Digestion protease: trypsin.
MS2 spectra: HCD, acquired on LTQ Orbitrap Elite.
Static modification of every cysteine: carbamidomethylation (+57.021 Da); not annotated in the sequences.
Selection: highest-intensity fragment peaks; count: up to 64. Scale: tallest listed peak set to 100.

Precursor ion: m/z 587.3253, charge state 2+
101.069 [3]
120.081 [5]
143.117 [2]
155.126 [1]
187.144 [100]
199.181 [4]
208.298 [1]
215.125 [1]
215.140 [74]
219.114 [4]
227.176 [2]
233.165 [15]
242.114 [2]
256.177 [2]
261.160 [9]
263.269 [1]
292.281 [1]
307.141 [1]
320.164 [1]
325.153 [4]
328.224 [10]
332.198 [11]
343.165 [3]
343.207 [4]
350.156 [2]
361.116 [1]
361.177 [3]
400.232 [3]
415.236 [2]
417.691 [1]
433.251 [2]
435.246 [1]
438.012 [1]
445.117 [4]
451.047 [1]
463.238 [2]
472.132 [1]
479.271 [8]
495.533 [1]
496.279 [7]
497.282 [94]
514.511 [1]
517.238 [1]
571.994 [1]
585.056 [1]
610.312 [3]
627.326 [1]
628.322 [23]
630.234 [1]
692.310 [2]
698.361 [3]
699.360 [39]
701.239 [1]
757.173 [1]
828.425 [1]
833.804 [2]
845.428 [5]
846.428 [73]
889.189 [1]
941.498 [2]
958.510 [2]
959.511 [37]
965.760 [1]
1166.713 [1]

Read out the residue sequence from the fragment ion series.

The precursor, m/z 587.3253 with charge state 2+, has neutral mass 1172.636 Da.

y series, C-terminal end first, starting from the mass of water plus a proton (19.018):
y1 155.126: +136.108 = K(+8.01)
y2 256.177: +101.051 = T
y3 343.207: +87.030 = S
y4 400.232: +57.025 = G
y5 497.282: +97.050 = P
y6 628.322: +131.040 = M
y7 699.360: +71.038 = A
y8 846.428: +147.068 = F
y9 959.511: +113.083 = L/I
Last y ion to MH+: 214.13 = a gap (could be L/I + T, in either order)

b ladder (N-terminus first), start = proton (1.007):
b2 215.140: +214.133 = a gap (could be L/I + T, in either order)
b3 328.224: +113.084 = L/I

What the steps support is [214.133 Da]LFAMPGSTK[Label:13C(6)15N(2)]; they leave the rest open. L stands for leucine or isoleucine, which have the same mass.

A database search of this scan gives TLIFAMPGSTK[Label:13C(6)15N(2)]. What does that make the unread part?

TL accounts for the 214.133 gap (calc. 214.132).
Its calculated mass is 1172.635 Da, and the precursor gives 1172.636.

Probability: 0.99
Annotation:
- 120.081: Imm-F
- 155.126: y1
- 187.144: a2
- 199.181: int LI-CO
- 215.140: b2
- 219.114: int FA
- 227.176: int LI
- 233.165: int IF-CO
- 242.114: int PGS
- 256.177: y2
- 261.160: int IF
- 328.224: b3
- 332.198: int IFA
- 343.165: int PGST
- 343.207: y3
- 350.156: int FAM
- 400.232: y4
- 463.238: int IFAM
- 479.271: y5-H2O
- 497.282: y5
- 610.312: y6-H2O
- 628.322: y6
- 699.360: y7
- 828.425: y8-H2O
- 846.428: y8
- 941.498: y9-H2O
- 959.511: y9